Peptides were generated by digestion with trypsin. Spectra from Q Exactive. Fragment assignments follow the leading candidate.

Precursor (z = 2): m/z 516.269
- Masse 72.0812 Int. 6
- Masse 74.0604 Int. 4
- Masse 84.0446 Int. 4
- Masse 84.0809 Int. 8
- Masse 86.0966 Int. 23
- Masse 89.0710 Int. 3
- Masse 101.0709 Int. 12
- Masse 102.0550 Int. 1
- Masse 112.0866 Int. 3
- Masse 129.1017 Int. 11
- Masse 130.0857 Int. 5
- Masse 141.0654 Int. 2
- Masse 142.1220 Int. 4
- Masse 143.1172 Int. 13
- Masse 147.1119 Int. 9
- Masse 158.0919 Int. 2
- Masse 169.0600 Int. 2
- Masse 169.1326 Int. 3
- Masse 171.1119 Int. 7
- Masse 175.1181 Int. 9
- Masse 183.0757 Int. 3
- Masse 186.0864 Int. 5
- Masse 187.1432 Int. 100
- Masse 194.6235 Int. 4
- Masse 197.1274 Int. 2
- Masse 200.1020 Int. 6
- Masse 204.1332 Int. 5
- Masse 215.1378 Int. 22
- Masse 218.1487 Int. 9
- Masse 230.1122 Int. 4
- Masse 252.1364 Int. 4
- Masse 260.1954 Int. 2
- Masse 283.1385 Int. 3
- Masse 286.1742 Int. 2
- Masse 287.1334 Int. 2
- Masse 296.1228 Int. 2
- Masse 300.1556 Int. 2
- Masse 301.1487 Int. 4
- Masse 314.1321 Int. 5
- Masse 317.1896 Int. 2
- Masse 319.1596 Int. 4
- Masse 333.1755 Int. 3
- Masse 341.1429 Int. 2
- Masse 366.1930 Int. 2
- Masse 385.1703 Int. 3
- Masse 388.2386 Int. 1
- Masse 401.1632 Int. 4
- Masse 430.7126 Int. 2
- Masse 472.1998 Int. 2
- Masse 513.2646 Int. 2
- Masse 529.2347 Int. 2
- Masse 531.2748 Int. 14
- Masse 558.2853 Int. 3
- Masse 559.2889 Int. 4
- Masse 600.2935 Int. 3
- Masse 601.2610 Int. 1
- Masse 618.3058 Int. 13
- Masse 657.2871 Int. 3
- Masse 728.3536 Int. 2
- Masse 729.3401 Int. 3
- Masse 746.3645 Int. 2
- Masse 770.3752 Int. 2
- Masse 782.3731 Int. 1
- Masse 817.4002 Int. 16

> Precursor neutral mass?
First m/z − 1.00728, then × 2: 1030.523 Da.

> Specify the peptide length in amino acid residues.
10 residues.

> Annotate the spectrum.
147.1119 y1, 218.1487 y2, 333.1755 y3, 531.2748 y5, 618.3058 y6, 746.3645 y7, 817.4002 y8, 215.1378 b2, 286.1742 b3, 129.1017 y1-H2O, 130.0857 y1-NH3, 513.2646 y5-H2O, 600.2935 y6-H2O, 728.3536 y7-H2O, 729.3401 y7-NH3, 197.1274 b2-H2O, 74.0604 a1, 187.1432 a2, 200.1020 internal AQ, 287.1334 internal AQS, 296.1228 internal PTD-H2O, 314.1321 internal PTD, 385.1703 internal PTDA, 401.1632 internal SPTD, 84.0446 imm Q-NH3, 84.0809 imm K-NH3, 86.0966 imm L/I, 101.0709 imm Q

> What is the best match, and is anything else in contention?
TIAQSPTDAK - firm

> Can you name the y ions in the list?
y1, y2, y3, y5, y6, y7 and y8.

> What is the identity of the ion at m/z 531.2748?
Assignment for m/z 531.2748: y5, i.e. the last 5 residues (PTDAK), charge 1+.

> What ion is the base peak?
The peak at m/z 187.1432 is a2: the first 2 residues (TI), charge 1+, minus CO.

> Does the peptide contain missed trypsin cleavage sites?
None.